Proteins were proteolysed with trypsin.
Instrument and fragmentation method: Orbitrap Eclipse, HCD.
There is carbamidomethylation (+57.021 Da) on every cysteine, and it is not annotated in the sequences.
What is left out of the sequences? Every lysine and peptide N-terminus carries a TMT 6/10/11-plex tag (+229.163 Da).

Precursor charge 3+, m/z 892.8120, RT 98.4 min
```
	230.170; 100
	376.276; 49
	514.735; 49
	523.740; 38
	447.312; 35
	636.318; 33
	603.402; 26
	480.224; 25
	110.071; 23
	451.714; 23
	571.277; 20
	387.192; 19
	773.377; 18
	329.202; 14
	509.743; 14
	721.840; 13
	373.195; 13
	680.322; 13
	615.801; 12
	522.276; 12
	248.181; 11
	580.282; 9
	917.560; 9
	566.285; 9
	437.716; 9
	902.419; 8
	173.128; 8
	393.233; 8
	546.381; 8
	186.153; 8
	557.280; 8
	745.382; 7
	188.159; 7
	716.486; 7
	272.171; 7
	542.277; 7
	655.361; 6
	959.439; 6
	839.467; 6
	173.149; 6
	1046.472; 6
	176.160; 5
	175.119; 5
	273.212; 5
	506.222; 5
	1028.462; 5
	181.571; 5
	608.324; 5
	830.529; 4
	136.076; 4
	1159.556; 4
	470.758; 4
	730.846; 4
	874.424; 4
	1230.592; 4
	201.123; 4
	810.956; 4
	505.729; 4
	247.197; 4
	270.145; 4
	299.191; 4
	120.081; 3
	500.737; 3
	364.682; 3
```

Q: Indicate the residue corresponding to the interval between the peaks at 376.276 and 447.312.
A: That is a gap of 71.036, so it matches alanine (A) (residue mass 71.037).

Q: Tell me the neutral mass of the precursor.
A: (m/z − 1.00728) × 3 = 2675.414 Da.

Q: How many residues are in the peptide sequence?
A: Residue count: 21.

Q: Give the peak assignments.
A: 376.276 -> y1 +K, 447.312 -> y2 +A, 546.381 -> y3 +V, 603.402 -> y4 +G, 716.486 -> y5 +L, 830.529 -> y6 +N, 917.560 -> y7 +S, 393.233 -> b1 +Y, 522.276 -> b2 +E, 636.318 -> b3 +N, 773.377 -> b4 +H, 387.192 -> b4++, 902.419 -> b5 +E, 451.714 -> b5++, 959.439 -> b6 +G, 480.224 -> b6++, 1046.472 -> b7 +S, 523.740 -> b7++, 1159.556 -> b8 +L, 580.282 -> b8++, 1230.592 -> b9 +A, 615.801 -> b9++, 680.322 -> b10++ +E, 730.846 -> b11++ +T, 1028.462 -> b7-H2O, 514.735 -> b7-H2O++, 571.277 -> b8-H2O++, 721.840 -> b11-H2O++, 608.324 -> a3, 745.382 -> a4, 874.424 -> a5, 173.128 -> internal SL-CO, 201.123 -> internal SL, 110.071 -> H immonium, 136.076 -> Y immonium, 230.170 -> cleaved tag

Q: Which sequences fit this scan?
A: YENHEGSLAETVSISNLGVAK - 99%